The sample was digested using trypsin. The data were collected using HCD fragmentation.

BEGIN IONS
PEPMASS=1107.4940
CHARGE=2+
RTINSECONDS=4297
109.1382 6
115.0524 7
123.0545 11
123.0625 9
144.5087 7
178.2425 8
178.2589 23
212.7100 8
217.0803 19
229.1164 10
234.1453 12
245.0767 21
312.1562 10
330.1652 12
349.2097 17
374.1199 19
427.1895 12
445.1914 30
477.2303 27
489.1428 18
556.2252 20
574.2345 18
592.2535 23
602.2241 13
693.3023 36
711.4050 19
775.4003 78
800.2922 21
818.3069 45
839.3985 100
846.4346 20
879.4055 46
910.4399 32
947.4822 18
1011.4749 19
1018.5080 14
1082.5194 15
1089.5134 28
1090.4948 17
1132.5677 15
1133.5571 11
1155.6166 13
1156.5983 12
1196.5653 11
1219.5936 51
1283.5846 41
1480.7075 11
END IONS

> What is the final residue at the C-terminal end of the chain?
Lysine [K].

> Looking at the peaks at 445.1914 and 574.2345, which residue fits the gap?
The two peaks differ by 129.0431; this matches glutamate (E), residue mass 129.0426.

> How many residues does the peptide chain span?
20 residues.

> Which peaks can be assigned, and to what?
y3 +TTK = 349.2097, y7 = 839.3985, y8 +A = 910.4399, y9 +T = 1011.4749, y10 +A = 1082.5194, y11 +N = 1196.5653, y12 +S = 1283.5846, b2 +TD = 217.0803, b3 +L = 330.1652, b4 +D = 445.1914, b5 +E = 574.2345, b7 +ED = 818.3069, y7-CH4SO = 775.4003, y8-CH4SO = 846.4346, y9-CH4SO = 947.4822, y11-CH4SO = 1132.5677, y12-CH4SO = 1219.5936, b3-H2O = 312.1562, b4-H2O = 427.1895, b5-H2O = 556.2252, b7-H2O = 800.2922, internal DL = 229.1164, internal DE = 245.0767, internal DEE = 374.1199, internal DEED = 489.1428

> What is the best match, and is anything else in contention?
1) TDLDEEDISNATAPM(+15.99)M(+15.99)VTTK (confidence 99%)

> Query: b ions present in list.
b2, b3, b4, b5 and b7.

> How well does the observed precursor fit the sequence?
By calculation the m/z is 1107.4930, which means an error of +0.9 ppm.

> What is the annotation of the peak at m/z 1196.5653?
Ion: y11. m/z: 1196.5653. Corresponds to the last 11 residues (NATAPMMVTTK), charge 1+.